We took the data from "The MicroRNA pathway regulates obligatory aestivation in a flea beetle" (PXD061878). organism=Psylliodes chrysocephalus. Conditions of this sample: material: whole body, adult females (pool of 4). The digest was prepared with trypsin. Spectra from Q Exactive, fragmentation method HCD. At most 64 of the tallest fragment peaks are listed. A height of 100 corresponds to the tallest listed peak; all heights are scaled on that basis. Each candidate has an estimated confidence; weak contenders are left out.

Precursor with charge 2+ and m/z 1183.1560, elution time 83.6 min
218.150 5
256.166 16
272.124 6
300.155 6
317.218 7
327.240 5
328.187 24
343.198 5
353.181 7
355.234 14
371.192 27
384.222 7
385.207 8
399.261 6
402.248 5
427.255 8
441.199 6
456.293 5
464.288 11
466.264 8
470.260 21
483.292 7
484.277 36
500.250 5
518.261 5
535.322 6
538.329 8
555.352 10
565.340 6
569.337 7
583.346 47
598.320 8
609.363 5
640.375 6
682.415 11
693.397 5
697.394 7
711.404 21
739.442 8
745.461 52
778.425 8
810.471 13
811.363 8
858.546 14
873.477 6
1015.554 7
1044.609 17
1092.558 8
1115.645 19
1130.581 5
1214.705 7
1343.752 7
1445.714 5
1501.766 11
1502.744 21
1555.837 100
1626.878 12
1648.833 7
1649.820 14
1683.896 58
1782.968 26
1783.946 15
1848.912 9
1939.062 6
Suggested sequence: VLDVGVVGAPDEVAGELPLAFVAK
Estimated confidence: 99%
Formula: C109H177N25O33 | Theoretical neutral mass: 2364.2941 Da | Precursor mass error: +1.4 ppm | Bonds covered: 17 of 23 | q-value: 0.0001 | Protein match: Firefly luciferase (PSYICH_LOCUS4076, A0A9P0CQJ3) | Position in protein: 467-490 | Species: Psylliodes chrysocephalus | Neutral mass: 2364.297 Da | Order taken from the database: V1-D3, P10-D11, G15-E16, P18-L19, A23-K24
Matched peaks:
m/z 218.150: y2+
m/z 256.166: VGV internal
m/z 272.124: DVG internal
m/z 300.155: EVA internal
m/z 317.218: y3+
m/z 328.187: b3+
m/z 355.234: VGVV internal
m/z 371.192: DVGV internal
m/z 385.207: LDVG internal
m/z 399.261: a4+
m/z 427.255: b4+
m/z 441.199: PDEV internal
m/z 464.288: y4+
m/z 466.264: b5-H2O+
m/z 484.277: b5+
m/z 535.322: y5+
m/z 555.352: a6+
m/z 565.340: b6-H2O+
m/z 583.346: b6+
m/z 682.415: b7+
m/z 739.442: b8+
m/z 745.461: y7+
m/z 778.425: y15++
m/z 810.471: b9+
m/z 858.546: y8+
m/z 1044.609: y10+
m/z 1115.645: y11+
m/z 1214.705: y12+
m/z 1343.752: y13+
m/z 1555.837: y15+
m/z 1626.878: y16+
m/z 1683.896: y17+
m/z 1782.968: y18+
m/z 1939.062: y20+